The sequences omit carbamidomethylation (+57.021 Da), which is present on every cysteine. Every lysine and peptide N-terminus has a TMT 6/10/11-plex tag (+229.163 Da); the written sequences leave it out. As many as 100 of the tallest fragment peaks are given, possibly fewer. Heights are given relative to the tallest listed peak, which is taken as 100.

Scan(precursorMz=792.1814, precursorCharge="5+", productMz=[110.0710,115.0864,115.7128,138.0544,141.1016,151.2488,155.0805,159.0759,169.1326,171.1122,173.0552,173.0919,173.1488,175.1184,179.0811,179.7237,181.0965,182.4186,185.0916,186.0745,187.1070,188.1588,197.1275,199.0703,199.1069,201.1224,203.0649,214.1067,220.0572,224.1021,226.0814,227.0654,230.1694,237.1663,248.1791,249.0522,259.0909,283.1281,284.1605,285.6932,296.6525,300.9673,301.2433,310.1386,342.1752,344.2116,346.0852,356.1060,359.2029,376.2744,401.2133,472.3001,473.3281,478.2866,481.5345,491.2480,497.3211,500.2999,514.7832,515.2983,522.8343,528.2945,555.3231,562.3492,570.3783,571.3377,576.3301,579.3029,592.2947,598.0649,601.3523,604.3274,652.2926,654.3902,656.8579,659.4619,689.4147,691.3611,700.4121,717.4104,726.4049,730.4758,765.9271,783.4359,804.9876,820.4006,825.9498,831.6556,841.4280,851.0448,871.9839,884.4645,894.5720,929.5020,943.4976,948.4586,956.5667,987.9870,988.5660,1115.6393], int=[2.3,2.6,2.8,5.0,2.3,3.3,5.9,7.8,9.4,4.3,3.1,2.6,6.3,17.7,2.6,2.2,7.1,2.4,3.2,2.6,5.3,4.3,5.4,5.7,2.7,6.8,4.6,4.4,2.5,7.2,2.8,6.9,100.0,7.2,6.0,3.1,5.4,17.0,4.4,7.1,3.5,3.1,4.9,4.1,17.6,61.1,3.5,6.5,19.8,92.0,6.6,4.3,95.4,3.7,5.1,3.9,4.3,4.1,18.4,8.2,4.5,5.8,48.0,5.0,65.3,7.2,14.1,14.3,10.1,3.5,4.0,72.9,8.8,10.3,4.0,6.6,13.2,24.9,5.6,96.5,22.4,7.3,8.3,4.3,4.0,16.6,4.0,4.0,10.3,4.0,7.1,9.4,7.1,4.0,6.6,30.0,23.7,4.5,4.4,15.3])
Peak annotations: 376.2744 y1 | 473.3281 y2 | 237.1663 y2++ | 570.3783 y3 | 285.6932 y3++ | 929.5020 y6 | 871.9839 y11++ | 344.2116 b1 | 604.3274 b3 | 717.4104 b4 | 783.4359 y5-NH3 | 576.3301 a3 | 689.4147 a4 | 173.0552 int. DG | 259.0909 int. EE | 346.0852 int. DDD | 601.3523 int. EKN | 700.4121 int. NVEK | 230.1694 intact tag
Candidate sequences: {"NPYLLS[+79.9663]EEEDDDVDGDVNVEKNETEPPK": 0.90}
PTMs: phosphorylation on S6
Molecular formula: C158[13C]12H266N36[15N]3O66P
Monoisotopic mass: 3955.8708 Da
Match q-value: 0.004
Protein match: Ribosome quality control complex subunit NEMF (NEMF, O60524)
Protein's organism: Homo sapiens
Precursor neutral mass: 3955.871 Da
Residues whose order the peaks leave open: P2-Y3, L5-V17, N18-N22, E23-E25

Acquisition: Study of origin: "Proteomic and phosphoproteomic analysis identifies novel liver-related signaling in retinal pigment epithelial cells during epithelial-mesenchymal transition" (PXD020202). Sampled organism(s): Homo sapiens. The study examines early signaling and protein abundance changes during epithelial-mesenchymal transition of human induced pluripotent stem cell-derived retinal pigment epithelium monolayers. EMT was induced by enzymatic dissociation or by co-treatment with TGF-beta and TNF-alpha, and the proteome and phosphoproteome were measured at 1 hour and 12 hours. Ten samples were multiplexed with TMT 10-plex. The sample: strain: hiPSC-derived retinal pigment epithelium (from IMR-90 fibroblast iPSCs); material: cells. Proteins were cut into peptides with trypsin. MS/MS acquired on Q Exactive. Fragment m/z values are singly charged equivalents where a charge could be assigned, and as recorded otherwise.